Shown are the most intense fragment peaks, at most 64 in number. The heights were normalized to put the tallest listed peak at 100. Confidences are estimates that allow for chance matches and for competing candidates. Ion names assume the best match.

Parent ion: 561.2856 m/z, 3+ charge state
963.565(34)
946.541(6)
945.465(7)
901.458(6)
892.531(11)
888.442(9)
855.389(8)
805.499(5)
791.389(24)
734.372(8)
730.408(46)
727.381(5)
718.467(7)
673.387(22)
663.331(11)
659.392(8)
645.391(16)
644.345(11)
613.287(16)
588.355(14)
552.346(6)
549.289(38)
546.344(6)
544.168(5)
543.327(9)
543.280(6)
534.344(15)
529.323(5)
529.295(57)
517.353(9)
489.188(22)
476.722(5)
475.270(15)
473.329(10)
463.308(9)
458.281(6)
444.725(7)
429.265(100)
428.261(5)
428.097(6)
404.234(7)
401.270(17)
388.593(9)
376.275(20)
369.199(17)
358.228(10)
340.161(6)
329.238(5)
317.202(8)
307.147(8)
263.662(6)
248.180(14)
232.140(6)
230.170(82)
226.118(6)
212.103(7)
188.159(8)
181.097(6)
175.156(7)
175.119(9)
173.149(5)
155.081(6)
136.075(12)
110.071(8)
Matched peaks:
y1 175.119
y2 232.140
y3 369.199
y5 613.287
y5++ 307.147
y8 855.389
y9++ 476.722
b2 358.228
b3 429.265
b5 673.387
b6 730.408
y5-CH4SO 549.289
y6-CH4SO 663.331
y7-CH4SO 734.372
y8-CH4SO 791.389
y9-CH4SO 888.442
y9-CH4SO++ 444.725
y10-CH4SO 945.465
a3 401.270
a5 645.391
int GPG 212.103
int GAP 226.118
int PGAN 340.161
immonium H 110.071
intact tag 230.170
Call: (tmt)-AGAPFGPGANPM(ox)HGR
Chance of being right: 0.99
PTMs: a TMT 6/10/11-plex tag on the N-terminus and oxidation on M12; Elemental formula: C70[13C]4H113N22[15N]O20S; Calculated mass: 1680.8357 Da; Bonds covered: 9 of 14; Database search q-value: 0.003; Precursor neutral mass: 1680.835 Da; Residues the ladder does not order: A1-G2, P4-F5, G8-N10, P11-M12

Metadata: Enzyme used for proteolysis: trypsin. Note that the instrument was Orbitrap Fusion Lumos.